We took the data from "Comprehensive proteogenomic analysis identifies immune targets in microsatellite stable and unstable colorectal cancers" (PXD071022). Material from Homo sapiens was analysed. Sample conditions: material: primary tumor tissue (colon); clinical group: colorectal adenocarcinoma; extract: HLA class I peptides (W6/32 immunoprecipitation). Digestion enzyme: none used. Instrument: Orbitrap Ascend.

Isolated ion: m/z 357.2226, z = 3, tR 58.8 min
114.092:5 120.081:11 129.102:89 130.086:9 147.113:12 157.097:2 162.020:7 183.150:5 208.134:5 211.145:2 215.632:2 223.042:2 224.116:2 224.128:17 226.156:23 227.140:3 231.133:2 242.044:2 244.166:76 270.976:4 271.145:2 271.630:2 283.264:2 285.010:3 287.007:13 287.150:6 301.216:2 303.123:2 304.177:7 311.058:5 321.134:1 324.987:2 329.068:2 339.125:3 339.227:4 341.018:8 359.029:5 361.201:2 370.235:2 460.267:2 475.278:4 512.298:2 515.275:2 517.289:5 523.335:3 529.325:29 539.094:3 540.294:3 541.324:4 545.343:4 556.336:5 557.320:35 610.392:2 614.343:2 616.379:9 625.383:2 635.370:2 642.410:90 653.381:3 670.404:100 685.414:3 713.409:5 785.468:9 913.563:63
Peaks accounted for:
129.102: a2
244.166: y2
913.563: y8
226.156: y2-H2O
147.113: y1
120.081: F immonium
130.086: y1-NH3
713.409: b7
517.289: b5
685.414: a7
227.140: y2-NH3
614.343: b6
610.392: y6
361.201: int. FRG
460.267: b4
157.097: b2
Possible sequences:
1. GVFRGPVLPK	very high, 99%
Mods: none; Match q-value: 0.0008; Protein's organism: Homo sapiens; Observed mass: 1068.646 Da; Residues the ladder does not order: G1-V2, F3-R4